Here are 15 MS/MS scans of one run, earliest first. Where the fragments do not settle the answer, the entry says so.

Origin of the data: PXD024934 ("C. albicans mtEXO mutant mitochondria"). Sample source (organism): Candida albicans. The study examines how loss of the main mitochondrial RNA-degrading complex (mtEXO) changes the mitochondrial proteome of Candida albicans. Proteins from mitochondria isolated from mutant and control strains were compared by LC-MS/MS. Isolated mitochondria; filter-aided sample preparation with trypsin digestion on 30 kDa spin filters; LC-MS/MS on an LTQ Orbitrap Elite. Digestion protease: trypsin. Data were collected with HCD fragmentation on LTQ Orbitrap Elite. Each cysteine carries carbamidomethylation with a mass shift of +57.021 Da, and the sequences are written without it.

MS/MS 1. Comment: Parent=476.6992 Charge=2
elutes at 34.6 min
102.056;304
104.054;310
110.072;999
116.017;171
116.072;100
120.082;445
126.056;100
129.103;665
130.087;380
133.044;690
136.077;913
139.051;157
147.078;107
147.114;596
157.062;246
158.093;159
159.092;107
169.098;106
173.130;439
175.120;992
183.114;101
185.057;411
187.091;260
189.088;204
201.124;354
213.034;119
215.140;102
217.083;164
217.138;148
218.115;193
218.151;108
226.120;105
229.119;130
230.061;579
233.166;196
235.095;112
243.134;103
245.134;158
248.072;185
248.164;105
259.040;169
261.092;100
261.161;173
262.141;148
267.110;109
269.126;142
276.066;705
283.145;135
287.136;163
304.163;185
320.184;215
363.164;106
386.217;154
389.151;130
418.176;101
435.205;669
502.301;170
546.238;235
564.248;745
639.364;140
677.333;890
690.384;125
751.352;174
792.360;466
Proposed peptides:
1. CDLEMER, probability 99%
Share of listed intensity explained: 38%; Cleavages seen: 6 of 6; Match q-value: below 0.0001
Labelled peaks: 175.120 -> y_1, 677.333 -> y_5, 564.248 -> y_4, 276.066 -> b_2, 133.044 -> a_1, 435.205 -> y_3, 792.360 -> y_6, 104.054 -> immonium M, 102.056 -> immonium E, 546.238 -> y_4-H2O, 248.072 -> a_2, 304.163 -> y_2, 287.136 -> y_2-NH3, 158.093 -> y_1-NH3, 389.151 -> b_3, 418.176 -> y_3-NH3

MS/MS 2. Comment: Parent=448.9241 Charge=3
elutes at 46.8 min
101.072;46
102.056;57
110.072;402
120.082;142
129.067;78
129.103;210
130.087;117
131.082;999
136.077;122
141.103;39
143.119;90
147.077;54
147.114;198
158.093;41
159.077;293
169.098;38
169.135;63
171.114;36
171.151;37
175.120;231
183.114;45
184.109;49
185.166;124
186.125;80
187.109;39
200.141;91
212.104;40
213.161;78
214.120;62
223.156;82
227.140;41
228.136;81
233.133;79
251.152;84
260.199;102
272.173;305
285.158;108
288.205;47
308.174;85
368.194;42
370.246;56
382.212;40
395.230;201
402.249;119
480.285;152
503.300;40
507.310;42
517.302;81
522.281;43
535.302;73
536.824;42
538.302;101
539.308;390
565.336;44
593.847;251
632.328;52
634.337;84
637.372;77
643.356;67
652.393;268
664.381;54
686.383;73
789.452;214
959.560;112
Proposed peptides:
1. SAGGIGLHIHNIR, probability 99%
Share of listed intensity explained: 63%; Cleavages seen: 10 of 12; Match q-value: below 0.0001
Labelled peaks: 131.082 -> a_2, 110.072 -> immonium H, 539.308 -> y_4, 159.077 -> b_2, 652.393 -> y_5, 593.847 -> y_11++, 175.120 -> y_1, 789.452 -> y_6, 395.230 -> y_6++, 480.285 -> y_8++, 402.249 -> y_3, 959.560 -> y_8, 285.158 -> internal-GGIG, 538.302 -> b_7-H2O, 200.141 -> internal-NI-CO, 143.119 -> internal-GI-CO, 308.174 -> internal-GLH, 251.152 -> internal-LH, 223.156 -> internal-LH-CO, 228.136 -> internal-NI, 129.067 -> internal-AG, 288.205 -> y_2, 101.072 -> internal-AG-CO, 565.336 -> y_10++, 522.281 -> y_4-NH3, 368.194 -> b_5-H2O, 536.824 -> y_9++, 158.093 -> y_1-NH3, 171.114 -> internal-GI

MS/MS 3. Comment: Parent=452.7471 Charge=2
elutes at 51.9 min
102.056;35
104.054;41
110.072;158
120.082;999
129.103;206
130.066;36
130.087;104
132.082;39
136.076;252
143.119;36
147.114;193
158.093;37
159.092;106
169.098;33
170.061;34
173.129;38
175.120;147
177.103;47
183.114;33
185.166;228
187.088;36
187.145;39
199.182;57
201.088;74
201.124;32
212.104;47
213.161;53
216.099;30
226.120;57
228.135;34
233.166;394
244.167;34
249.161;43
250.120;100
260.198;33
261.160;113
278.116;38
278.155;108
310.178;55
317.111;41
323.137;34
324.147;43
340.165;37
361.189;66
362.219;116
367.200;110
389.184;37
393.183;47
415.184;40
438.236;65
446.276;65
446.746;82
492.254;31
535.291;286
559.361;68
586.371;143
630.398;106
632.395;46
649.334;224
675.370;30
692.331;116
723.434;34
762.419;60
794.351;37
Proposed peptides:
1. LVAEVDMK, probability 90%
Share of listed intensity explained: 19%; Cleavages seen: 5 of 7; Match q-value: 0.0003
Labelled peaks: 185.166 -> a_2, 129.103 -> y_1-H2O, 147.114 -> y_1, 692.331 -> y_6, 278.155 -> y_2, 130.087 -> y_1-NH3, 213.161 -> b_2, 393.183 -> y_3, 104.054 -> immonium M, 102.056 -> immonium E, 492.254 -> y_4

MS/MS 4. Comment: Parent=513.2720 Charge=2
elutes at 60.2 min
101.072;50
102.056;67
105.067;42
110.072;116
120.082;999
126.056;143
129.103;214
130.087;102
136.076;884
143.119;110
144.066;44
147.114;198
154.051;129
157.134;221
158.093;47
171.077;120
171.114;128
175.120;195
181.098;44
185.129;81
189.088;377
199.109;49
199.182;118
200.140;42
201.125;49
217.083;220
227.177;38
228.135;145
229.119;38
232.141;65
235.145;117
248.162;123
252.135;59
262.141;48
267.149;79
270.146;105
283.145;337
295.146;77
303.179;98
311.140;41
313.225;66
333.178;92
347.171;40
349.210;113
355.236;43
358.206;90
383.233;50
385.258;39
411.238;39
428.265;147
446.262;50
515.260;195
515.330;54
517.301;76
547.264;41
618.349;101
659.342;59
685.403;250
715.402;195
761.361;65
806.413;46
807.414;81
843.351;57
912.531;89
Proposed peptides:
1. FYPTALADK, probability 99%
Share of listed intensity explained: 44%; Cleavages seen: 7 of 8; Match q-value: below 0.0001
Labelled peaks: 120.082 -> immonium F, 136.076 -> immonium Y, 283.145 -> a_2, 129.103 -> y_1-H2O, 147.114 -> y_1, 715.402 -> y_7, 270.146 -> internal-PTA, 130.087 -> y_1-NH3, 618.349 -> y_6, 333.178 -> y_3, 358.206 -> y_7++, 517.301 -> y_5, 252.135 -> internal-PTA-H2O, 446.262 -> y_4, 383.233 -> internal-PTAL, 262.141 -> y_2, 311.140 -> b_2

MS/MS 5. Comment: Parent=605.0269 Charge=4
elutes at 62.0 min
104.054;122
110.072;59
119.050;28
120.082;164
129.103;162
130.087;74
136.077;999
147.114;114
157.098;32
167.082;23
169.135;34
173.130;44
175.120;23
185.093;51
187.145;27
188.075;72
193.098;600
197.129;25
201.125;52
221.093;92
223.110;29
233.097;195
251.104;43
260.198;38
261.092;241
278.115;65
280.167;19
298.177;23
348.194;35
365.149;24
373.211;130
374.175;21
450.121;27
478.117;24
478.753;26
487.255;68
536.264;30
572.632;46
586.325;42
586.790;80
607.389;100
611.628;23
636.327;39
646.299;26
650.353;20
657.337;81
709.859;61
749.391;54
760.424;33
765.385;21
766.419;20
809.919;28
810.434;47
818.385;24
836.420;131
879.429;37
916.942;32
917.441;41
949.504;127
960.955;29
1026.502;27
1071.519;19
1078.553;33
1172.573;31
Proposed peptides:
1. GYGGYSPTHNNDKFNDENFIK, probability 90%
Share of listed intensity explained: 54%; Cleavages seen: 9 of 20; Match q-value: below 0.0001
Labelled peaks: 136.077 -> immonium Y, 193.098 -> a_2, 120.082 -> immonium F, 129.103 -> y_1-H2O, 147.114 -> y_1, 221.093 -> b_2, 130.087 -> y_1-NH3, 278.115 -> b_3, 110.072 -> immonium H, 185.093 -> internal-SP, 251.104 -> internal-YS, 917.441 -> y_15++ iso1, 260.198 -> y_2, 879.429 -> y_7, 916.942 -> y_15++, 157.098 -> internal-SP-CO, 223.110 -> internal-YS-CO, 1026.502 -> y_8, 365.149 -> internal-GGYS, 167.082 -> internal-SP-H2O, 611.628 -> y_15+++, 765.385 -> y_6, 650.353 -> y_5

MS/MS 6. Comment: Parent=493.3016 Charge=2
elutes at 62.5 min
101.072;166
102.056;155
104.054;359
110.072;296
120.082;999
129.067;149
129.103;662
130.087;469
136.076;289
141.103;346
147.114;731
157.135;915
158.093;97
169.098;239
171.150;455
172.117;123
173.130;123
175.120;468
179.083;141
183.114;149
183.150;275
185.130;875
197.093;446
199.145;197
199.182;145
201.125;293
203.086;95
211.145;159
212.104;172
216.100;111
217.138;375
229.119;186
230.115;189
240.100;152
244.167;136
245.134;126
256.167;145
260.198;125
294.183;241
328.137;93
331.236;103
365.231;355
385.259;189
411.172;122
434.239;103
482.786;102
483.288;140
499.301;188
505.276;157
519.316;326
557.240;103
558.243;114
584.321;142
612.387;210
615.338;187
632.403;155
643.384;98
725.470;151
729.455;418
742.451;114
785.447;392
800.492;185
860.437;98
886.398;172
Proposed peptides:
1. LDEVVVIAK, probability 90%
Share of listed intensity explained: 16%; Cleavages seen: 3 of 8; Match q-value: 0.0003
Labelled peaks: 147.114 -> y_1, 129.103 -> y_1-H2O, 130.087 -> y_1-NH3, 201.125 -> a_2, 229.119 -> b_2, 102.056 -> immonium E, 331.236 -> y_3
Likely co-fragmented peptide: ALAPITGTLK, 2+, precursor 492.81. Ions: 185.130 -> b_2, 256.167 -> b_3, 260.198 -> y_2, 519.316 -> y_5, 729.455 -> y_7, 800.492 -> y_8

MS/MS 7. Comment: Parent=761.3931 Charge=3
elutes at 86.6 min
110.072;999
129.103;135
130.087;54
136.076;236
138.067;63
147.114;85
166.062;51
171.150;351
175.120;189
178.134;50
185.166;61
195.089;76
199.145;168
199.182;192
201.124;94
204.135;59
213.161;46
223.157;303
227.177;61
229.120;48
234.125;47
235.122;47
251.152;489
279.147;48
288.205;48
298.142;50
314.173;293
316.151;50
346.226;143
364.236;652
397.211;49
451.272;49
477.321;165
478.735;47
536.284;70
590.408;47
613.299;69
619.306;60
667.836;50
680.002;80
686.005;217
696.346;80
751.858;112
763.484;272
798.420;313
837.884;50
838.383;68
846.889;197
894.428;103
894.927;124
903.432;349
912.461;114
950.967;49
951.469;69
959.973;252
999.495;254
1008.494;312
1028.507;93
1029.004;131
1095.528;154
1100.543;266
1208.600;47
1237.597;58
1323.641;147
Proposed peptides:
1. ILHLLGDEGPHTSNPSYYIR, probability 99%
Share of listed intensity explained: 68%; Cleavages seen: 14 of 19; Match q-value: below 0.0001
Labelled peaks: 110.072 -> immonium H, 364.236 -> b_3, 251.152 -> internal-LH, 903.432 -> y_16++, 798.420 -> y_6, 223.157 -> internal-LH-CO, 1100.543 -> y_9, 999.495 -> y_8, 959.973 -> y_17++, 136.076 -> immonium Y, 686.005 -> y_18+++, 846.889 -> y_15++, 199.182 -> a_2, 175.120 -> y_1, 477.321 -> b_4, 346.226 -> b_3-H2O, 1029.004 -> y_18++ iso1, 894.927 -> y_16-NH3++, 912.461 -> y_7, 751.858 -> y_13-H2O++, 894.428 -> y_16-H2O++, 1028.507 -> y_18++, 696.346 -> y_12++, 951.469 -> y_17-NH3++, 838.383 -> y_15-NH3++, 227.177 -> b_2, 619.306 -> y_10++, 1237.597 -> y_10, 667.836 -> y_11++, 837.884 -> y_15-H2O++, 950.967 -> y_17-H2O++, 451.272 -> y_3, 288.205 -> y_2, 590.408 -> b_5, 235.122 -> internal-PH
Likely co-fragmented peptide: VVDLSPEEYTLEK, 2+, precursor 761.39. Ions: 147.114 -> y_1, 199.145 -> b_2, 314.173 -> b_3, 1008.494 -> y_8, 1095.528 -> y_9, 1323.641 -> y_11

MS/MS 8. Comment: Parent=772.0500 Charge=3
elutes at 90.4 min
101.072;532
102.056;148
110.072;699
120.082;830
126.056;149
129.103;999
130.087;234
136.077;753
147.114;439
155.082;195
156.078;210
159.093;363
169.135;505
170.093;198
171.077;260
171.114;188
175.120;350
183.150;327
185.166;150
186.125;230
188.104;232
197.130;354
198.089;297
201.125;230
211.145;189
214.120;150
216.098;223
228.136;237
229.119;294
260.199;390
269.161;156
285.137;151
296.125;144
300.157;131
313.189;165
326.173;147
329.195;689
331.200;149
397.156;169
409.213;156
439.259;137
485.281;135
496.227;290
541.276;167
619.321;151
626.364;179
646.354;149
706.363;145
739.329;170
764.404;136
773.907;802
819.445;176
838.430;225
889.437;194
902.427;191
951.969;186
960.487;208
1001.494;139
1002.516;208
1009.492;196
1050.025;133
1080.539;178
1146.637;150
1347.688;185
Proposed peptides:
1. QSPVVEDIEHDNLTYQGEIK, probability 90%
Share of listed intensity explained: 35%; Cleavages seen: 7 of 19; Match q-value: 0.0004
Labelled peaks: 129.103 -> y_1-H2O, 136.077 -> immonium Y, 110.072 -> immonium H, 101.072 -> a_1, 147.114 -> y_1, 260.199 -> y_2, 198.089 -> b_2-H2O, 130.087 -> y_1-NH3, 188.104 -> a_2, 838.430 -> y_7, 216.098 -> b_2, 902.427 -> y_15++, 951.969 -> y_16++, 102.056 -> immonium E, 296.125 -> b_3-NH3, 1001.494 -> y_17++, 1050.025 -> y_18++, 300.157 -> internal-GEI

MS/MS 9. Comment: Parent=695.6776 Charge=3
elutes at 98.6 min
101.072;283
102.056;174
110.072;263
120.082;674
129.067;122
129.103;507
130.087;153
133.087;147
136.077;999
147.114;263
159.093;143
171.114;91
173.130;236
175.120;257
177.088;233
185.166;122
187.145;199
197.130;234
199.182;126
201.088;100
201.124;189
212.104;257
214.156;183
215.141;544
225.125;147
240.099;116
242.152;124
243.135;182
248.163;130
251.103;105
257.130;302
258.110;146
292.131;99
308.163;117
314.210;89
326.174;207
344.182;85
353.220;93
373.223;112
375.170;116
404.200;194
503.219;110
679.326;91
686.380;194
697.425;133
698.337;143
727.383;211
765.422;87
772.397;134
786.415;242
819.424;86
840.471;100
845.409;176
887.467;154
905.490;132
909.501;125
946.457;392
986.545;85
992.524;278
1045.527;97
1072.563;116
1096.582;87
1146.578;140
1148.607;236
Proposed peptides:
1. KGNLEANLQQFPNYQYSA, probability 60%
Labelled peaks: 136.077 -> immonium Y, 120.082 -> immonium F, 946.457 -> b_16-NH3++, 101.072 -> immonium Q, 177.088 -> y_2, 727.383 -> b_7, 102.056 -> immonium E, 840.471 -> b_8, 1096.582 -> b_10
Likely co-fragmented peptide: ELTVTFTDAYTK, 2+, precursor 694.86. Ions: 147.114 -> y_1, 243.135 -> b_2, 248.163 -> y_2, 344.182 -> b_3, 698.337 -> y_6, 845.409 -> y_7, 1045.527 -> y_9

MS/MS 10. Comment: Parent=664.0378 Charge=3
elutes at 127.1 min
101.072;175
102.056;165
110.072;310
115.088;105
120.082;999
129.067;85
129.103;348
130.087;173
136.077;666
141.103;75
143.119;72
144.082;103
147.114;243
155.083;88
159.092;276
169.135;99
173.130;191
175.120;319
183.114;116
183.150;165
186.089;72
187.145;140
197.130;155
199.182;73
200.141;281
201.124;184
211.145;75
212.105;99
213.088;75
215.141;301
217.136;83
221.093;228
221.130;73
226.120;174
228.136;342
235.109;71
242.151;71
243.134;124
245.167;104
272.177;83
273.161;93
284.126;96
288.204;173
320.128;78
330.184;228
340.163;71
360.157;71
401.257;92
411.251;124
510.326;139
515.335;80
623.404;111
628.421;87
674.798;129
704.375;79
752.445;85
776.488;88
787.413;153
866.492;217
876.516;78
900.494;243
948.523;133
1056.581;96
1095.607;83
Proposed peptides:
1. YGAPQNLGPIINELVVHR, probability 90%
Share of listed intensity explained: 25%; Cleavages seen: 6 of 17; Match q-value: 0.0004
Labelled peaks: 136.077 -> immonium Y, 175.120 -> y_1, 110.072 -> immonium H, 221.093 -> b_2, 866.492 -> y_7, 101.072 -> immonium Q, 226.120 -> internal-GAP, 102.056 -> immonium E, 411.251 -> y_3, 623.404 -> y_5, 752.445 -> y_6, 340.163 -> internal-PQN

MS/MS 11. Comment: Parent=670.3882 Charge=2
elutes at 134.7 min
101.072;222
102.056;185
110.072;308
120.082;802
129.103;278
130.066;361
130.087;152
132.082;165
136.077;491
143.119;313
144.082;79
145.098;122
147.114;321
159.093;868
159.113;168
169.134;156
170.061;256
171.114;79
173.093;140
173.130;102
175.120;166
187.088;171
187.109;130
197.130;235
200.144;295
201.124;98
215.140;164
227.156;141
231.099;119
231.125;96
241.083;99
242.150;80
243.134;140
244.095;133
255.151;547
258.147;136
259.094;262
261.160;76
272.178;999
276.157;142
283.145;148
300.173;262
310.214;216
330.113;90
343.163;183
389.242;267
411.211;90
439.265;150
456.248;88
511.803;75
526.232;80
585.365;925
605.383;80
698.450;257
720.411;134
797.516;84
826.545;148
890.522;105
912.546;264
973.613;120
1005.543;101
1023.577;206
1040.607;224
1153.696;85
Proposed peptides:
1. WLQDVLPVLEK, probability 99%
Share of listed intensity explained: 46%; Cleavages seen: 9 of 10; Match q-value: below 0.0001
Labelled peaks: 272.178 -> a_2, 585.365 -> y_5, 159.093 -> immonium W, 147.114 -> y_1, 129.103 -> y_1-H2O, 389.242 -> y_3, 912.546 -> y_8, 300.173 -> b_2, 698.450 -> y_6, 1040.607 -> y_9, 101.072 -> immonium Q, 310.214 -> internal-VLP, 1023.577 -> y_9-NH3, 102.056 -> immonium E, 343.163 -> internal-QDV, 130.087 -> y_1-NH3, 276.157 -> y_2, 258.147 -> y_2-H2O, 456.248 -> internal-LQDV, 1153.696 -> y_10, 797.516 -> y_7, 526.232 -> b_4-NH3, 511.803 -> y_9-H2O++

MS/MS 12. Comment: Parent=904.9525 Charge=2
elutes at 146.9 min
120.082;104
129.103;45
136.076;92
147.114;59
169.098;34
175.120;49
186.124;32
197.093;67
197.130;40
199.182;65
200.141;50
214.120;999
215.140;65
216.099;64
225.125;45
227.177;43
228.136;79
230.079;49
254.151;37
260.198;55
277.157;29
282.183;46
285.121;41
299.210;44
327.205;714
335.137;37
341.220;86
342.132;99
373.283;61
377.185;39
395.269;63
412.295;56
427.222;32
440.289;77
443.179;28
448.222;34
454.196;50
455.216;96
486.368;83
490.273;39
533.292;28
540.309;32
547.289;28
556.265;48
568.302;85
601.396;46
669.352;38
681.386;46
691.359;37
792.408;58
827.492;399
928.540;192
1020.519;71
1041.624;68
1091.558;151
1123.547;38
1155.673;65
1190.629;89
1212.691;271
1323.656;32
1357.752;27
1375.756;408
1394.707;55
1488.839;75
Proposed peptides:
1. ELGDGFVADLTSAGMGLR, probability 90%
Share of listed intensity explained: 14%; Cleavages seen: 9 of 17; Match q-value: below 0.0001
Labelled peaks: 1091.558 -> y_11, 120.082 -> immonium F, 1190.629 -> y_12, 1020.519 -> y_10, 215.140 -> a_2, 792.408 -> y_8, 1394.707 -> y_14, 454.196 -> b_5-H2O, 175.120 -> y_1, 225.125 -> b_2-H2O, 669.352 -> y_13++, 691.359 -> y_7, 533.292 -> y_5

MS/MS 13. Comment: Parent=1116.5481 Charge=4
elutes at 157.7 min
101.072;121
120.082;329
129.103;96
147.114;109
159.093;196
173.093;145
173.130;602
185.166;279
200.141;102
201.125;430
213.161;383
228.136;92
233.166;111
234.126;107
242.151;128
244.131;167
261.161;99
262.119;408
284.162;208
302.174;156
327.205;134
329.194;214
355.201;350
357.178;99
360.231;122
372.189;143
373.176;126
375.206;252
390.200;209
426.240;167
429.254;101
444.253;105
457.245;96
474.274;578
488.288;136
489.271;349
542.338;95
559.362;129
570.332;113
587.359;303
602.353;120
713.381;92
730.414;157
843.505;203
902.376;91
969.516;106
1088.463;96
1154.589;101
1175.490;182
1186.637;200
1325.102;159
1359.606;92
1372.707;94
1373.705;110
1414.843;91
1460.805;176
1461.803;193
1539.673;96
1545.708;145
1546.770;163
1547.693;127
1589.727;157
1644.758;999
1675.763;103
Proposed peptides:
1. SLTAAPEGSIVLLHACCHNPTGMDLTSEQWDEVLQIVQDK, probability 90%
Share of listed intensity explained: 40%; Cleavages seen: 12 of 39; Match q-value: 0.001
Labelled peaks: 173.130 -> a_2, 201.125 -> b_2, 355.201 -> b_4-H2O, 489.271 -> y_4, 390.200 -> y_3, 284.162 -> b_3-H2O, 843.505 -> y_7, 1186.637 -> y_10, 159.093 -> immonium W, 1461.803 -> b_15 iso1, 1460.805 -> b_15, 426.240 -> b_5-H2O, 244.131 -> y_2-H2O, 730.414 -> y_6, 302.174 -> b_3, 372.189 -> y_3-H2O, 373.176 -> y_3-NH3, 101.072 -> immonium Q, 602.353 -> y_5, 1373.705 -> y_11 iso1, 147.114 -> y_1, 444.253 -> b_5, 129.103 -> y_1-H2O, 1372.707 -> y_11, 713.381 -> y_6-NH3

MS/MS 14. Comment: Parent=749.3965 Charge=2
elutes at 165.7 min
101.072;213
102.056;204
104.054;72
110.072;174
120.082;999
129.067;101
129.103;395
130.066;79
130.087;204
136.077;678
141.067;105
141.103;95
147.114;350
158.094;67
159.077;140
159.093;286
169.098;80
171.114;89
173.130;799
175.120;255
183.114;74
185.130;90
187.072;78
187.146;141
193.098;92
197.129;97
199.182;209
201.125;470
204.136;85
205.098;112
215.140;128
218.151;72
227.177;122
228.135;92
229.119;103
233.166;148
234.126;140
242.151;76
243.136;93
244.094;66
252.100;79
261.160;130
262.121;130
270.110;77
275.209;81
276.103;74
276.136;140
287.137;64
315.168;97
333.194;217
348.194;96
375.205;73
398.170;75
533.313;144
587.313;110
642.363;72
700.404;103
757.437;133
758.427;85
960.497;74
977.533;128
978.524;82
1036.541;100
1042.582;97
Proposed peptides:
1. SLNFEQFVSLWK, probability 99%
Share of listed intensity explained: 44%; Cleavages seen: 5 of 11; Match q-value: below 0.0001
Labelled peaks: 120.082 -> immonium F, 173.130 -> a_2, 201.125 -> b_2, 129.103 -> y_1-H2O, 147.114 -> y_1, 159.093 -> immonium W, 333.194 -> y_2, 101.072 -> immonium Q, 102.056 -> immonium E, 130.087 -> y_1-NH3, 533.313 -> y_4, 315.168 -> b_3, 183.114 -> b_2-H2O, 375.205 -> internal-LNF

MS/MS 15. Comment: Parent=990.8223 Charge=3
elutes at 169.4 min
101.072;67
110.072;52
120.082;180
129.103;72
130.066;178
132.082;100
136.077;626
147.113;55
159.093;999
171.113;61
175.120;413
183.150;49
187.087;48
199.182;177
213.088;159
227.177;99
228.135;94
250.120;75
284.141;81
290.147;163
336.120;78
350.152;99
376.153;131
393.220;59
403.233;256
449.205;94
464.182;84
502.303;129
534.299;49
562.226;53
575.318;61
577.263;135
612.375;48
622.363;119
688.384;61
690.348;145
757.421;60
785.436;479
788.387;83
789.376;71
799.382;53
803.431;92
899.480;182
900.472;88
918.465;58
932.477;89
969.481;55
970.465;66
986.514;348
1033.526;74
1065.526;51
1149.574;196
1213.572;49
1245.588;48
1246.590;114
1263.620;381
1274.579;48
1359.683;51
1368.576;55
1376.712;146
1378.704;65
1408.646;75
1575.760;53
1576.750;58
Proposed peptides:
1. IIDGYQIETPDYWLNYSNPWVIDR, probability 99%
Share of listed intensity explained: 74%; Cleavages seen: 16 of 23; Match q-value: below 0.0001
Labelled peaks: 159.093 -> immonium W, 136.077 -> immonium Y, 785.436 -> y_6, 175.120 -> y_1, 1263.620 -> y_10, 986.514 -> y_8, 403.233 -> y_3, 1149.574 -> y_9, 899.480 -> y_7, 199.182 -> a_2, 290.147 -> y_2, 213.088 -> internal-PD, 1376.712 -> y_11, 690.348 -> b_6, 376.153 -> internal-PDY, 502.303 -> y_4, 1246.590 -> y_10-NH3, 227.177 -> b_2, 350.152 -> internal-YW, 449.205 -> internal-IDGY, 228.135 -> internal-LN, 803.431 -> b_7, 932.477 -> b_8, 464.182 -> internal-DGYQ, 284.141 -> internal-PW, 336.120 -> internal-DGY, 1033.526 -> b_9, 101.072 -> immonium Q, 688.384 -> y_5, 393.220 -> y_6++, 1576.750 -> b_13-H2O, 969.481 -> y_15++, 1359.683 -> y_11-NH3